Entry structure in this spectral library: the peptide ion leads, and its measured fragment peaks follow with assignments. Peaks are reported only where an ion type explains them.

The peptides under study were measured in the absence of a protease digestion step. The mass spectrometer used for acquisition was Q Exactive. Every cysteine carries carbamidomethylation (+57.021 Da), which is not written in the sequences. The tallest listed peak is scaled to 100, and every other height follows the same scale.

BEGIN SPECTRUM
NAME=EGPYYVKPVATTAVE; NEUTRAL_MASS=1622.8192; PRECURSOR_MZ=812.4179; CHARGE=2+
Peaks
- 148.061/52 y1
- 247.129/100 y2
- 256.129/28 a3
- 266.113/36 b3-H2O
- 268.166/17 int(PVA)
- 274.140/51 int(ATT)
- 396.261/38 int(KPVA)
- 419.192/27 a4
- 424.186/13 int(PYY)
- 429.177/78 b4-H2O
- 447.188/12 b4
- 592.241/80 b5-H2O
- 610.252/57 b5
- 691.307/47 b6-H2O
- 709.320/79 b6
- 837.411/13 b7
- 1033.538/13 b9
- 1104.578/17 b10
END SPECTRUM
Probability correct: 99%

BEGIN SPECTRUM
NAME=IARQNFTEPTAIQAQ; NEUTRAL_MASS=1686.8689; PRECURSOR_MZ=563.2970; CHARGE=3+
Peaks
- 147.077/66 y1
- 218.114/36 y2
- 252.134/20 int(PTA-H2O)
- 270.145/23 int(PTA)
- 329.146/6 y3-NH3
- 511.286/9 int(PTAIQ)
- 570.796/8 b10-H2O++
- 582.327/7 int(PTAIQA)
- 583.333/16 b5
- 606.313/7 b11-H2O++
- 615.328/7 b11++
- 662.854/8 b12-H2O++
- 702.404/9 a6
- 730.398/10 b6
- 813.438/23 b7-H2O
- 831.445/24 b7
- 932.496/26 a8
- 960.491/100 b8
- 1229.634/9 b11
END SPECTRUM
Probability correct: 99%

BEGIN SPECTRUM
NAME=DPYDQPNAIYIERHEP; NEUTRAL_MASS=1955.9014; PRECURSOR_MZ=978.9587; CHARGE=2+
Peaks
- 185.092/20 a2
- 213.087/22 b2
- 233.128/6 int(PY-CO)
- 244.093/4 int(DQ)
- 261.124/6 int(PY)
- 283.140/8 int(PNA)
- 358.140/6 b3-H2O
- 376.151/28 b3
- 396.226/4 int(PNAI)
- 491.177/45 b4
- 504.209/9 int(PYDQ)
- 538.274/15 y4
- 601.223/7 b5-H2O
- 619.238/26 b5
- 667.317/17 y5
- 724.868/8 y12-H2O++
- 725.367/22 y12-NH3++
- 780.400/19 y6
- 863.914/7 y14-H2O++
- 943.467/27 y7
- 1056.547/19 y8
- 1127.582/7 y9
- 1223.624/23 y10-H2O
- 1241.628/17 y10
- 1338.682/100 y11
- 1466.733/7 y12
END SPECTRUM
Probability correct: 99%

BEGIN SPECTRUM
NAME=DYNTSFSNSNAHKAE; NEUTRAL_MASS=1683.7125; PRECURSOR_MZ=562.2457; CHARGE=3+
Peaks
- 188.103/7 int(NT-CO)
- 198.088/3 int(NT-H2O)
- 202.083/3 int(SN)
- 207.113/15 int(SF-CO)
- 209.103/3 int(AH)
- 216.098/12 int(NT)
- 235.108/5 int(SF)
- 251.103/100 a2
- 261.087/2 b2-H2O
- 266.161/8 int(HK)
- 278.114/3 int(YN)
- 279.098/10 b2
- 337.198/3 int(AHK)
- 347.193/14 y3
- 393.141/2 b3
- 435.707/4 y8++
- 479.225/9 y9++
- 484.252/11 y4
- 494.190/2 b4
- 552.757/9 y10++
- 555.291/5 y5
- 587.269/2 y11-H2O++
- 596.274/10 y11++
- 646.799/4 y12++
- 669.332/4 y6
- 694.815/3 y13-H2O++
- 695.309/7 y13-NH3++
- 703.821/4 y13++
- 756.364/8 y7
- 870.406/8 y8
- 939.432/3 y9-H2O
- 957.440/19 y9
- 1104.508/7 y10
- 1191.543/6 y11
END SPECTRUM
Probability correct: 99%

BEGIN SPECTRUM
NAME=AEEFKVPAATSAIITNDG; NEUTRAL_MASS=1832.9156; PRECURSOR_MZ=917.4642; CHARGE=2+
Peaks
- 173.092/16 a2
- 187.145/6 int(IT-CO)
- 191.067/6 y2
- 201.087/37 b2
- 215.139/16 int(IT)
- 216.098/40 int(TN)
- 230.077/11 int(ND)
- 240.134/7 int(PAA)
- 272.161/8 int(SAI)
- 276.171/13 int(FK)
- 305.108/9 y3
- 311.174/7 int(ITN-H2O)
- 329.182/12 int(ITN)
- 330.130/33 b3
- 341.182/15 int(PAAT)
- 389.130/16 y4-NH3
- 406.158/33 y4
- 449.203/9 a4
- 477.199/12 b4
- 499.253/15 int(PAATSA)
- 501.232/9 y5-H2O
- 557.284/14 b11-H2O++
- 592.800/45 b12-H2O++
- 686.350/13 b6-H2O
- 704.362/100 b6
- 943.488/28 b9
- 1202.602/40 b12
- 1315.692/26 b13
END SPECTRUM
Probability correct: 99%